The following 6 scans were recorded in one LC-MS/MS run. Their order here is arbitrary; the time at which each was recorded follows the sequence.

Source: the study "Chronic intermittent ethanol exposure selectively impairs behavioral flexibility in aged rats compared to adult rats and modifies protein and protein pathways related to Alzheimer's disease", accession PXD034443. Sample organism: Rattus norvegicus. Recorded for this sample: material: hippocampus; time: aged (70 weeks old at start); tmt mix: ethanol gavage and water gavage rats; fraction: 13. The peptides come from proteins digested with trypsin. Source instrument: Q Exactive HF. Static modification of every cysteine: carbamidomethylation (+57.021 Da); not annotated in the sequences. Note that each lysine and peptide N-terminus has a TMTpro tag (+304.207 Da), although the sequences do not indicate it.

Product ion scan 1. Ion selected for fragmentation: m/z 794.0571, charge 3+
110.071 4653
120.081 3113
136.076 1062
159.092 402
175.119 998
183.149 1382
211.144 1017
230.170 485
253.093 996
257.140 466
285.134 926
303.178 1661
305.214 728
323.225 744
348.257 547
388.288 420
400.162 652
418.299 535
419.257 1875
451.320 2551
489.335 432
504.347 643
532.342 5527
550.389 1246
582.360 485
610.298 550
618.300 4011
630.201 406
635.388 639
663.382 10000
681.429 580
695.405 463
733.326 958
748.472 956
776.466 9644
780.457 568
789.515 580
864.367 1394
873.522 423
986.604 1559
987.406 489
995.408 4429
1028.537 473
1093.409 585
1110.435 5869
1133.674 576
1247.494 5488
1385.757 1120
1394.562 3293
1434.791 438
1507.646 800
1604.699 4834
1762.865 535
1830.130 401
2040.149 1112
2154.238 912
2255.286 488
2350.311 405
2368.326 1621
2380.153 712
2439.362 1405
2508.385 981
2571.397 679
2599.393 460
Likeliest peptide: NIMIPIFHDMMDWEQR [near certain]
Assigned peaks:
110.071 4653 <Imm-H>
120.081 3113 <Imm-F>
136.076 1062 <unknown>
159.092 402 <Imm-W>
175.119 998 <y1>
183.149 1382 <int IP-CO>
211.144 1017 <int IP>
230.170 485 <unknown>
253.093 996 <int HD>
257.140 466 <int FH-CO>
285.134 926 <int FH>
303.178 1661 <y2>
305.214 728 <whole tag>
323.225 744 <unknown>
348.257 547 <unknown>
388.288 420 <unknown>
400.162 652 <int FHD>
418.299 535 <unknown>
419.257 1875 <b1>
451.320 2551 <unknown>
489.335 432 <unknown>
504.347 643 <a2>
532.342 5527 <b2>
550.389 1246 <unknown>
582.360 485 <unknown>
610.298 550 <int PIFHD>
618.300 4011 <y4>
630.201 406 <unknown>
635.388 639 <a3>
663.382 10000 <b3>
681.429 580 <unknown>
695.405 463 <unknown>
733.326 958 <y5>
748.472 956 <a4>
776.466 9644 <b4>
780.457 568 <unknown>
789.515 580 <unknown>
864.367 1394 <y6>
873.522 423 <b5>
986.604 1559 <b6>
987.406 489 <unknown>
995.408 4429 <y7>
1028.537 473 <unknown>
1093.409 585 <y8-NH3>
1110.435 5869 <y8>
1133.674 576 <b7>
1247.494 5488 <y9>
1385.757 1120 <b9>
1394.562 3293 <y10>
1434.791 438 <unknown>
1507.646 800 <y11>
1604.699 4834 <y12>
1762.865 535 <b12>
1830.130 401 <unknown>
2040.149 1112 <unknown>
2154.238 912 <unknown>
2255.286 488 <unknown>
2350.311 405 <unknown>
2368.326 1621 <unknown>
2380.153 712 <parent>
2439.362 1405 <unknown>
2508.385 981 <unknown>
2571.397 679 <unknown>
2599.393 460 <unknown>
Elution time: 97.4 minutes

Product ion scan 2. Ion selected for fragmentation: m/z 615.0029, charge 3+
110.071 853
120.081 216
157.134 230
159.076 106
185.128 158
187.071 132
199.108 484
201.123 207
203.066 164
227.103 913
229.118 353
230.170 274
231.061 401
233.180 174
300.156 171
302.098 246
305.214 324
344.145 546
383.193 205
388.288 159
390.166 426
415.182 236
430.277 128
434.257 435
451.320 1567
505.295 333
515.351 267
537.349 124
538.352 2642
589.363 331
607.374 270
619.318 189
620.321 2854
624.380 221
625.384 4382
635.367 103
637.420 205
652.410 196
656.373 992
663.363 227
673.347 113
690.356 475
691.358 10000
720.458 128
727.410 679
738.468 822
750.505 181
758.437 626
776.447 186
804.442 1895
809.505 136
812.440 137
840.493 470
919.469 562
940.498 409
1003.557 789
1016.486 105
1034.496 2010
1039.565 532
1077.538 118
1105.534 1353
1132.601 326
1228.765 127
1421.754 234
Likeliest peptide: EADAIDDALSSK [near certain]
Assigned peaks:
110.071 853 <unknown>
120.081 216 <unknown>
157.134 230 <int AI-CO>
159.076 106 <int AD-CO>
185.128 158 <int AI>
187.071 132 <int AD>
199.108 484 <unknown>
201.123 207 <int LS>
203.066 164 <int DD-CO>
227.103 913 <unknown>
229.118 353 <int ID>
230.170 274 <unknown>
231.061 401 <int DD>
233.180 174 <unknown>
300.156 171 <int DAI>
302.098 246 <int DDA>
305.214 324 <whole tag>
344.145 546 <int IDD>
383.193 205 <unknown>
388.288 159 <unknown>
390.166 426 <unknown>
415.182 236 <int DAID>
430.277 128 <unknown>
434.257 435 <b1>
451.320 1567 <y1>
505.295 333 <b2>
515.351 267 <unknown>
537.349 124 <unknown>
538.352 2642 <y2>
589.363 331 <unknown>
607.374 270 <y3-H2O>
619.318 189 <unknown>
620.321 2854 <b3>
624.380 221 <unknown>
625.384 4382 <y3>
635.367 103 <unknown>
637.420 205 <unknown>
652.410 196 <unknown>
656.373 992 <unknown>
663.363 227 <a4>
673.347 113 <b4-H2O>
690.356 475 <unknown>
691.358 10000 <b4>
720.458 128 <y4-H2O>
727.410 679 <unknown>
738.468 822 <y4>
750.505 181 <unknown>
758.437 626 <unknown>
776.447 186 <a5>
804.442 1895 <b5>
809.505 136 <y5>
812.440 137 <unknown>
840.493 470 <unknown>
919.469 562 <b6>
940.498 409 <unknown>
1003.557 789 <unknown>
1016.486 105 <b7-H2O>
1034.496 2010 <b7>
1039.565 532 <y7>
1077.538 118 <a8>
1105.534 1353 <b8>
1132.601 326 <unknown>
1228.765 127 <unknown>
1421.754 234 <unknown>
Elution time: 66.3 minutes

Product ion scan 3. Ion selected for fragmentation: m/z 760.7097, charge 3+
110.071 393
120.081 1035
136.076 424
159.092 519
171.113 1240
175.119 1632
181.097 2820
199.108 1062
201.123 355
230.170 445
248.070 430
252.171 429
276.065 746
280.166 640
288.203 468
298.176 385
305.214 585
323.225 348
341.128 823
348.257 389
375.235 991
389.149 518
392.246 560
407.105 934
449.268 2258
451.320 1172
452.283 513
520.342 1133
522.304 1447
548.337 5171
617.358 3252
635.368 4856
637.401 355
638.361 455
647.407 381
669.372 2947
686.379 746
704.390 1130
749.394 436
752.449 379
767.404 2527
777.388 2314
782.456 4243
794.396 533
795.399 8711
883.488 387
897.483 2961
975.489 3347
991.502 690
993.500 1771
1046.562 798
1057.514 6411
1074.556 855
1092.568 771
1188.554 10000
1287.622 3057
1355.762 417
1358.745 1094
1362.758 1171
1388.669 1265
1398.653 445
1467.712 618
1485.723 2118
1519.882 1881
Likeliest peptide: SGVSCPTVMCDIFFSLR [near certain]
Assigned peaks:
110.071 393 <unknown>
120.081 1035 <Imm-F>
136.076 424 <unknown>
159.092 519 <unknown>
171.113 1240 <int PT-CO>
175.119 1632 <y1>
181.097 2820 <int PT-H2O>
199.108 1062 <int PT>
201.123 355 <int TV>
230.170 445 <unknown>
248.070 430 <int SC>
252.171 429 <unknown>
276.065 746 <int CD>
280.166 640 <int PTV-H2O>
288.203 468 <y2>
298.176 385 <int PTV>
305.214 585 <whole tag>
323.225 348 <unknown>
341.128 823 <unknown>
348.257 389 <unknown>
375.235 991 <y3>
389.149 518 <int CDI>
392.246 560 <b1>
407.105 934 <int MCD>
449.268 2258 <b2>
451.320 1172 <unknown>
452.283 513 <unknown>
520.342 1133 <a3>
522.304 1447 <y4>
548.337 5171 <b3>
617.358 3252 <b4-H2O>
635.368 4856 <b4>
637.401 355 <unknown>
638.361 455 <unknown>
647.407 381 <unknown>
669.372 2947 <y5>
686.379 746 <unknown>
704.390 1130 <unknown>
749.394 436 <unknown>
752.449 379 <unknown>
767.404 2527 <a5>
777.388 2314 <b5-H2O>
782.456 4243 <y6>
794.396 533 <unknown>
795.399 8711 <b5>
883.488 387 <unknown>
897.483 2961 <y7>
975.489 3347 <b7-H2O>
991.502 690 <unknown>
993.500 1771 <b7>
1046.562 798 <unknown>
1057.514 6411 <y8>
1074.556 855 <b8-H2O>
1092.568 771 <b8>
1188.554 10000 <y9>
1287.622 3057 <y10>
1355.762 417 <unknown>
1358.745 1094 <unknown>
1362.758 1171 <unknown>
1388.669 1265 <y11>
1398.653 445 <unknown>
1467.712 618 <y12-H2O>
1485.723 2118 <y12>
1519.882 1881 <unknown>
Elution time: 96.9 minutes

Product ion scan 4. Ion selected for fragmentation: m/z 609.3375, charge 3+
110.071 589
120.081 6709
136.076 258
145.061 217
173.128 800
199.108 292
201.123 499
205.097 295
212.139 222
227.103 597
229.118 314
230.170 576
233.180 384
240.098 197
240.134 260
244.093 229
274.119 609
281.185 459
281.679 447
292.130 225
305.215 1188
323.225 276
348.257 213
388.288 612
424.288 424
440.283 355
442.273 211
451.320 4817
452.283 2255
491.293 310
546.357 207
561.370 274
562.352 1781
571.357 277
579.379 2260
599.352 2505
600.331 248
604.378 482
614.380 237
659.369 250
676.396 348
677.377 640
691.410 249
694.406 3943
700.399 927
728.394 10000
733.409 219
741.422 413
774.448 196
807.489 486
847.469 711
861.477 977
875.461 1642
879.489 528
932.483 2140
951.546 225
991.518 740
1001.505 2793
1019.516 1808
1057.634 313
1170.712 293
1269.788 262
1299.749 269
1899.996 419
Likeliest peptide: FFEFGSLDQK [near certain]
Assigned peaks:
110.071 589 <unknown>
120.081 6709 <Imm-F>
136.076 258 <unknown>
145.061 217 <int GS>
173.128 800 <int SL-CO>
199.108 292 <unknown>
201.123 499 <int SL>
205.097 295 <int FG>
212.139 222 <unknown>
227.103 597 <unknown>
229.118 314 <int LD>
230.170 576 <unknown>
233.180 384 <unknown>
240.098 197 <unknown>
240.134 260 <unknown>
244.093 229 <int DQ>
274.119 609 <int FGS-H2O>
281.185 459 <unknown>
281.679 447 <y2-NH3++>
292.130 225 <int FGS>
305.215 1188 <whole tag>
323.225 276 <unknown>
348.257 213 <unknown>
388.288 612 <unknown>
424.288 424 <a1>
440.283 355 <unknown>
442.273 211 <unknown>
451.320 4817 <y1>
452.283 2255 <b1>
491.293 310 <unknown>
546.357 207 <unknown>
561.370 274 <y2-H2O>
562.352 1781 <y2-NH3>
571.357 277 <a2>
579.379 2260 <y2>
599.352 2505 <b2>
600.331 248 <unknown>
604.378 482 <unknown>
614.380 237 <unknown>
659.369 250 <unknown>
676.396 348 <y3-H2O>
677.377 640 <y3-NH3>
691.410 249 <unknown>
694.406 3943 <y3>
700.399 927 <a3>
728.394 10000 <b3>
733.409 219 <unknown>
741.422 413 <unknown>
774.448 196 <unknown>
807.489 486 <y4>
847.469 711 <a4>
861.477 977 <unknown>
875.461 1642 <b4>
879.489 528 <unknown>
932.483 2140 <b5>
951.546 225 <y6>
991.518 740 <a6>
1001.505 2793 <b6-H2O>
1019.516 1808 <b6>
1057.634 313 <unknown>
1170.712 293 <unknown>
1269.788 262 <unknown>
1299.749 269 <unknown>
1899.996 419 <unknown>
Elution time: 87.5 minutes

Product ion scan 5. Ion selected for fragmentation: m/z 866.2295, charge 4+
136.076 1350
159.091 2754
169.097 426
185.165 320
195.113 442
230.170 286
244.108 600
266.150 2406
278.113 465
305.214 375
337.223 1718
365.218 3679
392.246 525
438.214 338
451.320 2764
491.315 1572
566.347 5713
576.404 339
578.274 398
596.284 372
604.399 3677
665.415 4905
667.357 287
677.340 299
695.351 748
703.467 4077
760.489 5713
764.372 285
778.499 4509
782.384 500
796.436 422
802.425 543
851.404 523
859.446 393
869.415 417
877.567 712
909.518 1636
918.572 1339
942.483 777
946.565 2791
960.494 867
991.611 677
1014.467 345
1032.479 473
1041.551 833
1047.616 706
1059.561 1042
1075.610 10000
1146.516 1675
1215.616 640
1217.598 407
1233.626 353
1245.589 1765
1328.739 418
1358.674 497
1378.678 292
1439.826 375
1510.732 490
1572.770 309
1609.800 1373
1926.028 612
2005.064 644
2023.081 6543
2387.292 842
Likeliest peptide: SVIVGWEPPAVPPGWGTVSSYNVLVDK [near certain]
Assigned peaks:
136.076 1350 <Imm-Y>
159.091 2754 <Imm-W>
169.097 426 <int PA>
185.165 320 <unknown>
195.113 442 <int PP>
230.170 286 <unknown>
244.108 600 <int GW>
266.150 2406 <int PPA>
278.113 465 <int YN>
305.214 375 <whole tag>
337.223 1718 <unknown>
365.218 3679 <int PPAV>
392.246 525 <b1>
438.214 338 <int PPGW>
451.320 2764 <y1>
491.315 1572 <b2>
566.347 5713 <y2>
576.404 339 <a3>
578.274 398 <unknown>
596.284 372 <int PPGWGT>
604.399 3677 <b3>
665.415 4905 <y3>
667.357 287 <unknown>
677.340 299 <unknown>
695.351 748 <unknown>
703.467 4077 <b4>
760.489 5713 <b5>
764.372 285 <unknown>
778.499 4509 <y4>
782.384 500 <unknown>
796.436 422 <unknown>
802.425 543 <unknown>
851.404 523 <unknown>
859.446 393 <unknown>
869.415 417 <unknown>
877.567 712 <y5>
909.518 1636 <unknown>
918.572 1339 <a6>
942.483 777 <unknown>
946.565 2791 <b6>
960.494 867 <unknown>
991.611 677 <y6>
1014.467 345 <unknown>
1032.479 473 <unknown>
1041.551 833 <unknown>
1047.616 706 <a7>
1059.561 1042 <unknown>
1075.610 10000 <b7>
1146.516 1675 <unknown>
1215.616 640 <unknown>
1217.598 407 <unknown>
1233.626 353 <unknown>
1245.589 1765 <unknown>
1328.739 418 <y9>
1358.674 497 <unknown>
1378.678 292 <unknown>
1439.826 375 <b11>
1510.732 490 <unknown>
1572.770 309 <unknown>
1609.800 1373 <unknown>
1926.028 612 <y15>
2005.064 644 <y16-H2O>
2023.081 6543 <y16>
2387.292 842 <y20>
Elution time: 101.6 minutes

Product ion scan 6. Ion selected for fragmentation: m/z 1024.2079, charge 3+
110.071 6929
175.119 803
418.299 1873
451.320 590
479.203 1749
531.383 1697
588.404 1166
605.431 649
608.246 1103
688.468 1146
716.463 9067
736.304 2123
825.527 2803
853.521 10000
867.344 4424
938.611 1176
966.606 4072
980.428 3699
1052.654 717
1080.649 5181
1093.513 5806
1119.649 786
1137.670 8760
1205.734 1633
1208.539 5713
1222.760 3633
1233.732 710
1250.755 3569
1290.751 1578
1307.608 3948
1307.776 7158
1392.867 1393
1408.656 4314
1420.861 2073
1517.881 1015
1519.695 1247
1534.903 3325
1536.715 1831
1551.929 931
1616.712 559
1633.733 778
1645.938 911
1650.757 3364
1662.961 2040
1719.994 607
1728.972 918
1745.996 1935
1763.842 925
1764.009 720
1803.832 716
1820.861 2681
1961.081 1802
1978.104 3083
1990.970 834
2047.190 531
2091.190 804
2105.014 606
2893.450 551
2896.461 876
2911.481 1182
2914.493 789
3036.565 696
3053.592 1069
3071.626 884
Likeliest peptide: LIGQHLNGLGLNQTVDLLMQESGCR [near certain]
Assigned peaks:
110.071 6929 <Imm-H>
175.119 803 <y1>
418.299 1873 <b1>
451.320 590 <unknown>
479.203 1749 <y4>
531.383 1697 <b2>
588.404 1166 <b3>
605.431 649 <unknown>
608.246 1103 <y5>
688.468 1146 <a4>
716.463 9067 <b4>
736.304 2123 <y6>
825.527 2803 <a5>
853.521 10000 <b5>
867.344 4424 <y7>
938.611 1176 <a6>
966.606 4072 <b6>
980.428 3699 <y8>
1052.654 717 <a7>
1080.649 5181 <b7>
1093.513 5806 <y9>
1119.649 786 <unknown>
1137.670 8760 <b8>
1205.734 1633 <unknown>
1208.539 5713 <y10>
1222.760 3633 <a9>
1233.732 710 <b9-NH3>
1250.755 3569 <b9>
1290.751 1578 <b10-NH3>
1307.608 3948 <y11>
1307.776 7158 <b10>
1392.867 1393 <a11>
1408.656 4314 <y12>
1420.861 2073 <b11>
1517.881 1015 <b12-NH3>
1519.695 1247 <y13-NH3>
1534.903 3325 <b12>
1536.715 1831 <y13>
1551.929 931 <unknown>
1616.712 559 <unknown>
1633.733 778 <y14-NH3>
1645.938 911 <b13-NH3>
1650.757 3364 <y14>
1662.961 2040 <b13>
1719.994 607 <unknown>
1728.972 918 <unknown>
1745.996 1935 <b14-H2O>
1763.842 925 <y15>
1764.009 720 <b14>
1803.832 716 <y16-NH3>
1820.861 2681 <y16>
1961.081 1802 <b16-NH3>
1978.104 3083 <b16>
1990.970 834 <y18>
2047.190 531 <unknown>
2091.190 804 <b17>
2105.014 606 <y19>
2893.450 551 <unknown>
2896.461 876 <unknown>
2911.481 1182 <unknown>
2914.493 789 <unknown>
3036.565 696 <unknown>
3053.592 1069 <unknown>
3071.626 884 <unknown>
Elution time: 92.2 minutes